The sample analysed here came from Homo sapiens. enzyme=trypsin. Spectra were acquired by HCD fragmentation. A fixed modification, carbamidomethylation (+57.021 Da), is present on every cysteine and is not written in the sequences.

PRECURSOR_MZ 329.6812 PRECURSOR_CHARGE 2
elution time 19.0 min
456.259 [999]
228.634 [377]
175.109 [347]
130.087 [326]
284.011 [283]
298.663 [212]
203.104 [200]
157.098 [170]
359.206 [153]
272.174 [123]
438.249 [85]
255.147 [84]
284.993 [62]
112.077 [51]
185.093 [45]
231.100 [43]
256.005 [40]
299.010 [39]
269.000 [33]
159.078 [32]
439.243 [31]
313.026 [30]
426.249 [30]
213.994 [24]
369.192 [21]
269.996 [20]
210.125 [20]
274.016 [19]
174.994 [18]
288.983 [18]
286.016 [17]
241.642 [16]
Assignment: TTPSPR, probability 80%
Neutral mass: 657.348 Da
Annotated peaks:
a2: 175.11
b2-H2O: 185.09
b2: 203.10
y4++: 228.63
y2-NH3: 255.15
y2: 272.17
y3: 359.21
y4-H2O: 438.25
y4: 456.26